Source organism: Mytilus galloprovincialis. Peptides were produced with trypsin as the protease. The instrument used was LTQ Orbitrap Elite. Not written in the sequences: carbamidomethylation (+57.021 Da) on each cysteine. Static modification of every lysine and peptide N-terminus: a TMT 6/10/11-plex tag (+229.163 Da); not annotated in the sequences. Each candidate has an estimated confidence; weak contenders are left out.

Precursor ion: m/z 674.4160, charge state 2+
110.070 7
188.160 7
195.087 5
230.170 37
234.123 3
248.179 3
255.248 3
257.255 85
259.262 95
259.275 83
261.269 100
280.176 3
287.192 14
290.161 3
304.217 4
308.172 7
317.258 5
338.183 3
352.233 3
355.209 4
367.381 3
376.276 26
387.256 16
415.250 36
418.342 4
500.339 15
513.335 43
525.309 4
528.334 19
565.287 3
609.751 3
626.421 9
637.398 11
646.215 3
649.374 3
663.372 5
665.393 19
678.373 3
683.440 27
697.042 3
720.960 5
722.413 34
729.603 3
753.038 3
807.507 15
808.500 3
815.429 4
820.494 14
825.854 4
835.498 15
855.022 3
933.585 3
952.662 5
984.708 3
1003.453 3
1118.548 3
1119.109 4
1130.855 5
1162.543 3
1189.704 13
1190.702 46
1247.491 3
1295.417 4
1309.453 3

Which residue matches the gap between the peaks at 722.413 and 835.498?
Gap 113.085: leucine or isoleucine (L/I), residue mass 113.084.

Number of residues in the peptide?
Residues: 8.

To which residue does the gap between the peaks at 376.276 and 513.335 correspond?
It works out to 137.059, which fits histidine (H) (residue mass 137.059).

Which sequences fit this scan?
GQLHGIHK, 0.99

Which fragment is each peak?
110.070 imm. H, 230.170 intact tag, 287.192 b(1), 308.172 int LHG, 376.276 y(1), 387.256 a(2), 415.250 b(2), 500.339 a(3), 513.335 y(2), 528.334 b(3), 626.421 y(3), 637.398 a(4), 665.393 b(4), 683.440 y(4), 722.413 b(5), 807.507 a(6), 820.494 y(5), 835.498 b(6), 933.585 y(6)

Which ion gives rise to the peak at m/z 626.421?
That's y(3) at m/z 626.421, in other words the last 3 residues (IHK), charge 1+.

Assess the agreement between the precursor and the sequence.
m/z (calc) = 674.4167; error = -1.0 ppm.